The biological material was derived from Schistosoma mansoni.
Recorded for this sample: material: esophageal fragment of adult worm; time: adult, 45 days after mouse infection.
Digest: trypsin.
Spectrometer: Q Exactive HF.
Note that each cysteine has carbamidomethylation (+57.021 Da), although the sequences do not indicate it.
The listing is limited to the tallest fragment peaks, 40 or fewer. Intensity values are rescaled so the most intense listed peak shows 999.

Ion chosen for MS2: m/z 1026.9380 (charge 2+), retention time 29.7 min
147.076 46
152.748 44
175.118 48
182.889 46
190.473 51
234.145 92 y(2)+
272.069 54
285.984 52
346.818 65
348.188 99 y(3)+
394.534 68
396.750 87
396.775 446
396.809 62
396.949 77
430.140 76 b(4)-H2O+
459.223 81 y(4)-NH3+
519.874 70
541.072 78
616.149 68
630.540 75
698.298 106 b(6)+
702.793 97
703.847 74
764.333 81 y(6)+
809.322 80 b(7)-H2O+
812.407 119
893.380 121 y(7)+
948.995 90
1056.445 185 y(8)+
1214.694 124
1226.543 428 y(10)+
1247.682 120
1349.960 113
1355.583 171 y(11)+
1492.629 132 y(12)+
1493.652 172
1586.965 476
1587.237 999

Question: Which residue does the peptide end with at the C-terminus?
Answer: K = lysine.

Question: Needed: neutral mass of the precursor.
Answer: 2051.861 Da, the result of (m/z minus 1.00728) times 2.

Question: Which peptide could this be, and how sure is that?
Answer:
1. EM[Oxidation]GNIHEGLYECQQNSK (99%)

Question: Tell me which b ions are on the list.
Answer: b6.

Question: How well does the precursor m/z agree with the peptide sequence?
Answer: Using the theoretical m/z of 1026.9411, one obtains an error of -3.0 ppm.

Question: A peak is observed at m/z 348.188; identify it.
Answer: It is y(3)+ at m/z 348.188: the last 3 residues (NSK), charge 1+.

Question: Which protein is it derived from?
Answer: Basement membrane-specific heparan sulfate proteoglycan core protein (A0A5K4F322), residues 487 to 503 (shared; other genes: 1).